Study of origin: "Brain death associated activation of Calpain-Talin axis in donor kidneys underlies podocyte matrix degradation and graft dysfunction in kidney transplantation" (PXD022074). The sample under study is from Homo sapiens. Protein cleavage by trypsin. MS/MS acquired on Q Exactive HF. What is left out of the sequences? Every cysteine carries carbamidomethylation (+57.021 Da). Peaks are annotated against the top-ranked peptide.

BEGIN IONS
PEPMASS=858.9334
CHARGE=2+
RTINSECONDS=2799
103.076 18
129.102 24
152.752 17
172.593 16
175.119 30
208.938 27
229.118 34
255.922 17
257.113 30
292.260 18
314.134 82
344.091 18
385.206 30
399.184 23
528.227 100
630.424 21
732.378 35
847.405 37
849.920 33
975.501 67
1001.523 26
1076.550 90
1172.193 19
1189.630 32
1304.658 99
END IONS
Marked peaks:
* 175.119 = y1
* 229.118 = a2
* 257.113 = b2
* 314.134 = b3
* 385.206 = internal GVDL
* 528.227 = b5
* 732.378 = y6
* 847.405 = y7
* 849.920 = precursor-H2O^2
* 975.501 = y8
* 1076.550 = y9
* 1189.630 = y10
* 1304.658 = y11
Peptide: (+26.02)-ETGVDLTKDNMALQR
Certainty: probable
Precursor mass error: +0.6 ppm
Intensity explained: 74%
Bonds covered: 9 of 14
Protein: Stress-70 protein, mitochondrial (HSPA9, P38646)
Taxon: Homo sapiens
Order taken from the database: E1-T2, N10-Q14